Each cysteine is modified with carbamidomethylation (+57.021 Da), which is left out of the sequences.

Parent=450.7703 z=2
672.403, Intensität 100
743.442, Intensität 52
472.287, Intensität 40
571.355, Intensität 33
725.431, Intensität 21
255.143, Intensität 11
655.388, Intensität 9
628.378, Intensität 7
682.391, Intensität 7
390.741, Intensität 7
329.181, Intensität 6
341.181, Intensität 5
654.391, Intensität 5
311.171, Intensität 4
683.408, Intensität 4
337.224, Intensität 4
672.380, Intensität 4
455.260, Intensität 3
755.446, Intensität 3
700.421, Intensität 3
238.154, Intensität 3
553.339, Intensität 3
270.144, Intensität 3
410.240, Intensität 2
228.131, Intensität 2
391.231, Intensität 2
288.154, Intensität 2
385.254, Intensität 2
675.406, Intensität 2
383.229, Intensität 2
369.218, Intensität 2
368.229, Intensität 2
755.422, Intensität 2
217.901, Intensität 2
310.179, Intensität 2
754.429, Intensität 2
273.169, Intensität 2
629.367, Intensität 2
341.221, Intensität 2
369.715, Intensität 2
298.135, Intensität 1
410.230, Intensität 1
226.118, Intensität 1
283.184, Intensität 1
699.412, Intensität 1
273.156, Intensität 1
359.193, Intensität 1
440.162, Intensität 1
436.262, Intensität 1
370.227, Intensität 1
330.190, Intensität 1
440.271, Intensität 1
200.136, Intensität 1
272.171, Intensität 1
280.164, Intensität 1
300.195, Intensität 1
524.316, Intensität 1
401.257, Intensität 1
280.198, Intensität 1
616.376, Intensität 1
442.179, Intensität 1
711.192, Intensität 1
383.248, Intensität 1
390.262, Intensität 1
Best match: GKSRSLPR (prob. 0.95)
PTMs: none
Formula: C37H69N15O11
Precursor error: -4.5 ppm
Share of listed intensity explained: 18%
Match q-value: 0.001
Neutral mass: 899.526 Da
Peak assignments: y4 = 472.29, b3-H2O = 255.14, y5 = 628.38, y4-NH3 = 455.26, y4-NH3 2+ = 228.13, y3 = 385.25, y3-NH3 = 368.23, b6 = 629.37, b3 = 273.16, y2 = 272.17

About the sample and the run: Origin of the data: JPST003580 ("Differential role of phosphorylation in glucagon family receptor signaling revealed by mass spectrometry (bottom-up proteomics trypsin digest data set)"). Organism of origin: Homo sapiens. Experimental condition: strain: FreeStyle 293-F; material: cells; treatment: vehicle (DMSO); time: 10 min. Digestion of the proteins employed trypsin.